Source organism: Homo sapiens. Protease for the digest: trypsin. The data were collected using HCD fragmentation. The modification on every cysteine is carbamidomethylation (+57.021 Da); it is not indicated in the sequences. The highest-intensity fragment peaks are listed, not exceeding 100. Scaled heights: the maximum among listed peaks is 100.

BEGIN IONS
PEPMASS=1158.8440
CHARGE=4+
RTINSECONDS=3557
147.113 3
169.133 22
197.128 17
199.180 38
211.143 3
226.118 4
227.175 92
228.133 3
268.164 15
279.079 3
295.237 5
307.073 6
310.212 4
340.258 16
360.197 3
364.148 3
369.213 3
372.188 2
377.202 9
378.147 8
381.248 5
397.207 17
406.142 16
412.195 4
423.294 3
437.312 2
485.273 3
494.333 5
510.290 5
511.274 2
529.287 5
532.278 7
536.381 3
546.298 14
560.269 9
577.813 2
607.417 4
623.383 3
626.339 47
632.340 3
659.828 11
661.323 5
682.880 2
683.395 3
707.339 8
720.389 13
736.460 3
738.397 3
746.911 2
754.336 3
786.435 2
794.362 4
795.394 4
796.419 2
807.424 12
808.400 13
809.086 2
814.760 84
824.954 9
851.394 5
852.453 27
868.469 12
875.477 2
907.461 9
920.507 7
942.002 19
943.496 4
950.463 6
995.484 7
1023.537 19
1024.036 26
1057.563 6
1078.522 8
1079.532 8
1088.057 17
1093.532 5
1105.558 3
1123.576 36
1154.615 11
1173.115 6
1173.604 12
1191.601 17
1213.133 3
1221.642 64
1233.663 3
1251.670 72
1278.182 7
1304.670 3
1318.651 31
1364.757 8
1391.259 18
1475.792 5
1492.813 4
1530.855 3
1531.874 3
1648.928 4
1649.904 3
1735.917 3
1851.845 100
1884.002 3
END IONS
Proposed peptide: CYVQPQWVFDSVN[Deamidated]ARLLLPVAEYFSGVQLPPHLSPFVTEK, probability 30% or CYVQ[Deamidated]PQWVFDSVNARLLLPVAEYFSGVQLPPHLSPFVTEK, probability 25% or CYVQPQ[Deamidated]WVFDSVNARLLLPVAEYFSGVQLPPHLSPFVTEK, probability 25% or CYVQPQWVFDSVNARLLLPVAEYFSGVQLPPHLSPFVTEK via the M+1 peak, probability 15%
Organism: Homo sapiens
Observed mass: 4631.347 Da
Labelled peaks (top candidate): 147.113 -> y(1), 169.133 -> int(PV-28), 197.128 -> int(PV), 199.180 -> int(LL-28), 211.143 -> int(LP), 226.118 -> int(QP), 227.175 -> int(LL), 228.133 -> int(VQ), 268.164 -> int(PVA), 310.212 -> int(LPV), 340.258 -> int(LLL), 364.148 -> int(AEY), 372.188 -> int(SGVQ), 377.202 -> y(3), 381.248 -> int(LPVA), 397.207 -> int(PVAE), 412.195 -> int(PQW), 423.294 -> int(LLPV), 437.312 -> int(LLLP), 529.287 -> y(9)^2, 560.269 -> int(PVAEY), 577.813 -> y(10)^2, 626.339 -> y(11)^2, 682.880 -> y(12)^2, 707.339 -> int(PVAEYF), 720.389 -> y(6), 738.397 -> y(13)-17^2, 746.911 -> y(13)^2, 807.424 -> y(7), 814.760 -> y(22)^3, 824.954 -> y(15)^2, 852.453 -> y(23)^3, 868.469 -> y(16)^2, 920.507 -> y(8), 942.002 -> y(17)^2, 1023.537 -> y(18)^2, 1024.036 -> y(18)^2+i, 1057.563 -> y(9), 1088.057 -> y(19)^2, 1123.576 -> y(20)^2, 1154.615 -> y(10), 1173.115 -> y(21)^2, 1213.133 -> y(22)-17^2, 1221.642 -> y(22)^2, 1233.663 -> y(11)-18, 1251.670 -> y(11), 1278.182 -> y(23)^2, 1364.757 -> y(12), 1391.259 -> y(25)^2, 1475.792 -> y(13)-17, 1492.813 -> y(13), 1735.917 -> y(16), 1851.845 -> b(15)